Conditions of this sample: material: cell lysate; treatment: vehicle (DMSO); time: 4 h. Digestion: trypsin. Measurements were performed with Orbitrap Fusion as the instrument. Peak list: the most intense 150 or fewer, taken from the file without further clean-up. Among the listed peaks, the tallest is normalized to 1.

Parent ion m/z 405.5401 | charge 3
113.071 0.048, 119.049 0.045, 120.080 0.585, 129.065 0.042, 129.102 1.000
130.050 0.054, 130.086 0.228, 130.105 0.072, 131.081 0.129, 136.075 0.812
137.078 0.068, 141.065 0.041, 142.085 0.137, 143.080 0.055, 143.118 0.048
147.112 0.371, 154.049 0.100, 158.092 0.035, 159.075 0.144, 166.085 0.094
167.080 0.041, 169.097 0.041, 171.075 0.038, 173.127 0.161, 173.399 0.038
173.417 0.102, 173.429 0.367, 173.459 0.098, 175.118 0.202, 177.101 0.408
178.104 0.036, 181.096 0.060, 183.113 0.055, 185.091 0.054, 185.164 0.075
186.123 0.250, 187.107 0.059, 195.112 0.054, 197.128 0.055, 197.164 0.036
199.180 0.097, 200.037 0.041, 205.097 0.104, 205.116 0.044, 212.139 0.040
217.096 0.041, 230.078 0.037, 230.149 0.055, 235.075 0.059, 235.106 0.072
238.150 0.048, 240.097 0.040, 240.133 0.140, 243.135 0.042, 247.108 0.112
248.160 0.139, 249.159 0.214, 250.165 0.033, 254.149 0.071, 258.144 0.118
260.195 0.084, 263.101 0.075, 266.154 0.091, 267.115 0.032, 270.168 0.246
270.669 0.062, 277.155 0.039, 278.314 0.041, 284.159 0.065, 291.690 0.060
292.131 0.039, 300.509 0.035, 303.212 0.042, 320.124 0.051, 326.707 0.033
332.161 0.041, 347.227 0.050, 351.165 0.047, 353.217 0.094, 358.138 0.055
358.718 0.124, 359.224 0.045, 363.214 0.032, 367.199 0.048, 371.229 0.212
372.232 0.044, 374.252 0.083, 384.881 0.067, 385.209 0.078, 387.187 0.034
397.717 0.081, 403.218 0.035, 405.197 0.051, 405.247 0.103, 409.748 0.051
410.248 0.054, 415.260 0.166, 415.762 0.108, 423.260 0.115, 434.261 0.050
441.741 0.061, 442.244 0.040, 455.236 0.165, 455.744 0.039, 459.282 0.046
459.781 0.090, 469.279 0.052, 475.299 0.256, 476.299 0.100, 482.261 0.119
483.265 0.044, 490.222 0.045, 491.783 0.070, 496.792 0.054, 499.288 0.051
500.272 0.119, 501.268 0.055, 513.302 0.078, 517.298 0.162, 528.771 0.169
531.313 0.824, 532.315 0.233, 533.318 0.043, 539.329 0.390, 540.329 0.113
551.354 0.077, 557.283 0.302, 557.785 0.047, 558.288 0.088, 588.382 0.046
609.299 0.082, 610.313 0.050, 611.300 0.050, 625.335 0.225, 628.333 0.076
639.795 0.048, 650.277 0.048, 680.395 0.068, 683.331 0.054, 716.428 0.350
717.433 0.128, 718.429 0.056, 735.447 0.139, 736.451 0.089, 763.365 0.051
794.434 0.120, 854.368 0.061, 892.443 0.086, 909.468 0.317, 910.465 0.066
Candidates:
#1 TGFDNEKYLK	0.99
Molecular formula: C55H83N13O18 | Matched intensity: 31% | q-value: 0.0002 | Organism: [Clostridium] asparagiforme | Residues the ladder does not order: none
Identified fragments: Imm-F at 120.080 | y1-H2O at 129.102 | y1-NH3 at 130.086 | y1-H2O isotope at 130.105 | a2 at 131.081 | Imm-Y at 136.075 | Imm-Y isotope at 137.078 | b2-H2O at 141.065 | y1 at 147.112 | b2 at 159.075 | y2 at 260.195 | int. GFD at 320.124 | y6++ at 397.717 | y3-H2O at 405.247 | y3 at 423.260 | y7++ at 455.236 | y8++ at 528.771 | y4 at 551.354 | y9++ at 557.283 | y9++ isotope at 557.785 | y5 at 680.395 | y6 at 794.434 | y7-NH3 at 892.443 | y7 at 909.468 | y7 isotope at 910.465